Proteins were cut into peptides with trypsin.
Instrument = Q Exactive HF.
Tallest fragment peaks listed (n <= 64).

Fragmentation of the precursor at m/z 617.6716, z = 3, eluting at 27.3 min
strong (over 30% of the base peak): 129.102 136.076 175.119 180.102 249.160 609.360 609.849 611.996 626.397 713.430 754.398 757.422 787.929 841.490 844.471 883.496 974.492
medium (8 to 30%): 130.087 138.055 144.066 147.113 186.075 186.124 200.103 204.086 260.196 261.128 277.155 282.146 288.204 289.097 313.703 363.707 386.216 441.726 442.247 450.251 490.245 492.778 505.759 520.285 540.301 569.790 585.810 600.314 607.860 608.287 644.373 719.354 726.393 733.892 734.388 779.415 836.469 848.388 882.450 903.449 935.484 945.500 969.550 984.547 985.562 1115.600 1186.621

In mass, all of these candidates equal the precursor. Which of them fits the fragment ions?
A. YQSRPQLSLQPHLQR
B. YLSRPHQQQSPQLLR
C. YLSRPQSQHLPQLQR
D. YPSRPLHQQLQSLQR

YLSRPHQQQSPQLLR, labeled B.

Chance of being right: 99%
Identified fragments: y1 = 175.12; y2 = 288.20; y5 = 626.40; y5++ = 313.70; y6 = 713.43; y7 = 841.49; y8 = 969.55; y13++ = 787.93; y14++ = 844.47; b2 = 277.16; b4 = 520.29; b6 = 754.40; b7 = 882.45; b8++ = 505.76; b9++ = 569.79; y9-H2O++ = 540.30; y13-NH3++ = 779.42; b5-NH3 = 600.31; a2 = 249.16; precursor-NH3+++ = 612.00; immonium Y = 136.08